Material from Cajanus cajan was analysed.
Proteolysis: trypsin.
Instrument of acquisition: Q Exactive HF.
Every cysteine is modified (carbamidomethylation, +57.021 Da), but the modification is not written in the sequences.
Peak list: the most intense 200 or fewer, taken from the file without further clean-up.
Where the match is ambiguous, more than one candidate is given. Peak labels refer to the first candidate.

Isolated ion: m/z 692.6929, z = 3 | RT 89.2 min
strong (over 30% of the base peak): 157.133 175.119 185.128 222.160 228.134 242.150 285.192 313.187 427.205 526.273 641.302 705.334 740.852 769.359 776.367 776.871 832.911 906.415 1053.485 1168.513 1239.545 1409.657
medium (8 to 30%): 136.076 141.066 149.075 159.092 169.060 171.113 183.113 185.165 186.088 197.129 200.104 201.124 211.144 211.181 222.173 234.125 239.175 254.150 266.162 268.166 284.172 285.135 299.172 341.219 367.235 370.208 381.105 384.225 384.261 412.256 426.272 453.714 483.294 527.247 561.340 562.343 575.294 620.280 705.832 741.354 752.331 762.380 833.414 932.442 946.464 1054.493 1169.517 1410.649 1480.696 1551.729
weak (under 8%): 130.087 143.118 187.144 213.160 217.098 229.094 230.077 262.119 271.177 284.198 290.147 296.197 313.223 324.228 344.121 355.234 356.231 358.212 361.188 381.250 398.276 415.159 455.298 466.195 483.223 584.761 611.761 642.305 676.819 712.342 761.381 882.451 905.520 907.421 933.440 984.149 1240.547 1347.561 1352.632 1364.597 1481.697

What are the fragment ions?
175.119: y(1), 290.147: y(2), 427.205: y(3), 526.273: y(4), 641.302: y(5), 769.359: y(6), 906.415: y(7), 453.714: y(7)++, 1053.485: y(8), 527.247: y(8)++, 1168.513: y(9), 584.761: y(9)++, 1239.545: y(10), 620.280: y(10)++, 1352.632: y(11), 676.819: y(11)++, 1409.657: y(12), 705.334: y(12)++, 1480.696: y(13), 740.852: y(13)++, 1551.729: y(14), 776.367: y(14)++, 832.911: y(15)++, 882.451: y(16)++, 185.128: b(2), 242.150: b(3), 313.187: b(4), 412.256: b(5), 752.331: y(6)-NH3, 611.761: y(10)-NH3++, 157.133: a(2), 285.192: a(4), 384.261: a(5), 143.118: int. LG-CO, 171.113: int. LG, 185.165: int. VL-CO, 200.104: int. AAG, 213.160: int. VL, 228.134: int. GAV, 284.198: int. AVL, 285.135: int. FH, 341.219: int. LGAV, 355.234: int. AVLA, 642.305: y(5) isotope, 705.832: y(12)++ isotope, 741.354: y(13)++ isotope, 776.871: y(14)++ isotope, 833.414: y(15)++ isotope, 907.421: y(7) isotope, 1054.493: y(8) isotope, 1169.517: y(9) isotope, 1240.547: y(10) isotope, 1410.649: y(12) isotope, 1481.697: y(13) isotope

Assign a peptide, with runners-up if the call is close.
{"ALGAVLAAGLADFHQDVHDR": "very high, 99%"}